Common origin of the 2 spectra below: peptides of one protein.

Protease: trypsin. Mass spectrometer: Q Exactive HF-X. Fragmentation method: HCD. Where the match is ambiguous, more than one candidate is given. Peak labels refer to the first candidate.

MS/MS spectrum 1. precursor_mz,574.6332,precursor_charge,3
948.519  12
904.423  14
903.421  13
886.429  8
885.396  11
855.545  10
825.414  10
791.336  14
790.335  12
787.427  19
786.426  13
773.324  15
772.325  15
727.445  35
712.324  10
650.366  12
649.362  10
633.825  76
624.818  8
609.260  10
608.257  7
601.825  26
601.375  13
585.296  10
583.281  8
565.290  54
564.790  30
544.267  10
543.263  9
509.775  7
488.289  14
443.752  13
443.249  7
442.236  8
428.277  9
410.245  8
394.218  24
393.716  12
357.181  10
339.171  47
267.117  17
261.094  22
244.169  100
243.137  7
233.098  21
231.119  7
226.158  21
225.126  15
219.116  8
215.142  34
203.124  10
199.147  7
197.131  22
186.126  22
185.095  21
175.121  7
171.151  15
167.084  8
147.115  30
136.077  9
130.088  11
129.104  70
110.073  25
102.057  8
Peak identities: y1+ = 147.115; y5+ = 583.281; y6+ = 712.324; y7+ = 825.414; y10++ = 585.296; y11++ = 633.825; b2+ = 243.137; b3+ = 357.181; y1-H2O+ = 129.104; y1-NH3+ = 130.088; y11-CH4SO++ = 601.825; y11-H2O++ = 624.818; b2-H2O+ = 225.126; b3-H2O+ = 339.171; a1+ = 102.057; a2+ = 215.142; int(PSEK) = 442.236
Peptide: EINVPSEKLESTM[+15.9949]TK
Reliability: 0.99

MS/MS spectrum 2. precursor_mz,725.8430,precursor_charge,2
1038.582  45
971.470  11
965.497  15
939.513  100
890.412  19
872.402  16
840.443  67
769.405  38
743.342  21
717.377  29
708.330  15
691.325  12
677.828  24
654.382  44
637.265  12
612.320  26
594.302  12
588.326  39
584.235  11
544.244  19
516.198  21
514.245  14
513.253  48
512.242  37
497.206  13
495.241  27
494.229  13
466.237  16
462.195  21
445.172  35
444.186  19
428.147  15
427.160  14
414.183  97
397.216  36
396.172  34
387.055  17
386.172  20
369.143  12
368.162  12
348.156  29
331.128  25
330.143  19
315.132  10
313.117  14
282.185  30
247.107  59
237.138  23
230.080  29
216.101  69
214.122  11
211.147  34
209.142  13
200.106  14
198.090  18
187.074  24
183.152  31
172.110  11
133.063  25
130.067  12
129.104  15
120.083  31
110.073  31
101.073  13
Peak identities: y1+ = 133.063; y2+ = 247.107; y3+ = 348.156; y4+ = 462.195; b2+ = 200.106; b4+ = 386.172; b8+ = 743.342; b9+ = 890.412; y2-NH3+ = 230.080; y3-H2O+ = 330.143; y3-NH3+ = 331.128; y4-H2O+ = 444.186; y4-NH3+ = 445.172; y5-NH3+ = 544.244; b4-H2O+ = 368.162; b4-NH3+ = 369.143; b5-NH3+ = 497.206; b6-NH3+ = 584.235; b9-H2O+ = 872.402; b10-H2O+ = 971.470; a1+ = 101.073; a2+ = 172.110; int(GEQ) = 315.132; F immonium = 120.083
Peptide: QAGEQSAAFVNTNN
Reliability: 0.99

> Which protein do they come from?
Flavocytochrome c (CKN69_03050, A0A5F0MG62, Carnobacterium divergens).

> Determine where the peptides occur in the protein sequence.
EINVPSEKLESTMTK (388-402), QAGEQSAAFVNTNN (495-508).

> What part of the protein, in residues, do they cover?
6% of the sequence (29 out of 508 residues).